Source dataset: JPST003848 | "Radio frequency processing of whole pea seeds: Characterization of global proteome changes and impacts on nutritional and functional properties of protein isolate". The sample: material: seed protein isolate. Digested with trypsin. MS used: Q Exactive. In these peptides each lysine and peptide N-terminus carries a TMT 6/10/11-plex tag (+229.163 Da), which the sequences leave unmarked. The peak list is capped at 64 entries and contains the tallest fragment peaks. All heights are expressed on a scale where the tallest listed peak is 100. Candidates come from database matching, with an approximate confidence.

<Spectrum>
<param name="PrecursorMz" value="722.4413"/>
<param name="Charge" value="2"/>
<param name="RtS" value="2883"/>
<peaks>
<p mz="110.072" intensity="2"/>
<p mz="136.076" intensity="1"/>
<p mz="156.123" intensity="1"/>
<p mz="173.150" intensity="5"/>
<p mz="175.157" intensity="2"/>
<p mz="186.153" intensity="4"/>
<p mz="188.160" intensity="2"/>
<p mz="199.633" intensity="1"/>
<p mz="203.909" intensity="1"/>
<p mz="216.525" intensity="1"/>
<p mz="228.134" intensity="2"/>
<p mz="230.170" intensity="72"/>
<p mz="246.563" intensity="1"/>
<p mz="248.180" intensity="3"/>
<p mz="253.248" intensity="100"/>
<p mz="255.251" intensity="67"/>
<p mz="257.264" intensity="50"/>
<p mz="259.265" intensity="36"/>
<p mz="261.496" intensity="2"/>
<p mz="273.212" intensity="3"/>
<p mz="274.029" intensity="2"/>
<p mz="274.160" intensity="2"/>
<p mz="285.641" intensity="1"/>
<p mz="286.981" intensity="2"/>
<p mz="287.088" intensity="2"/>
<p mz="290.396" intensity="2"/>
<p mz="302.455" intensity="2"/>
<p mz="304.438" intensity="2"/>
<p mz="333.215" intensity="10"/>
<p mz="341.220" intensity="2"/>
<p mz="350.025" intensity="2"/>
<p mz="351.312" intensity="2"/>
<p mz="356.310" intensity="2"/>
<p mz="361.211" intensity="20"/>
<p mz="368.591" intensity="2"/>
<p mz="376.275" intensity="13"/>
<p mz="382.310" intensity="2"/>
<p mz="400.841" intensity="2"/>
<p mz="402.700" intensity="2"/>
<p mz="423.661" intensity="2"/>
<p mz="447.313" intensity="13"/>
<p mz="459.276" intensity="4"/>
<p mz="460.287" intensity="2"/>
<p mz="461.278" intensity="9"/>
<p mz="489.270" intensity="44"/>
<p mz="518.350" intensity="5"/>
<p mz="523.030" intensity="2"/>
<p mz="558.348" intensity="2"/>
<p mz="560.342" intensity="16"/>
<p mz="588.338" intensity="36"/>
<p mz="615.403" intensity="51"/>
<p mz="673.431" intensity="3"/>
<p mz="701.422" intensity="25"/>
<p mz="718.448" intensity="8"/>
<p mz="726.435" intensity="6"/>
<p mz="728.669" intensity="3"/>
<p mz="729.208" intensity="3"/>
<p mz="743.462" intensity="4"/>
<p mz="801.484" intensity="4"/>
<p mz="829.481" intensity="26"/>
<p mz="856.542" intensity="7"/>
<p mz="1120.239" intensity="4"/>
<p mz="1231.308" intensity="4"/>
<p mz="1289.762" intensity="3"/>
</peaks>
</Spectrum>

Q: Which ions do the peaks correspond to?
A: y1 +K at 376.275 | y2 +A at 447.313 | y3 +A at 518.350 | y4 +P at 615.403 | y5 +Q at 743.462 | y6 +L at 856.542 | b1 +M at 361.211 | b2 +Q at 489.270 | b3 +V at 588.338 | b4 +L at 701.422 | b5 +Q at 829.481 | y5-NH3 at 726.435 | a1 at 333.215 | a2 at 461.278 | a3 at 560.342 | a4 at 673.431 | a5 at 801.484 | int. QVL at 341.220 | whole tag at 230.170

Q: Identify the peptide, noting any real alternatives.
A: MQVLQPAAK
Assignment confidence: near certain, 99%
Competing matches: n/a

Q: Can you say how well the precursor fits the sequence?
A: The error is -0.3 ppm, given a calculated m/z of 722.4415.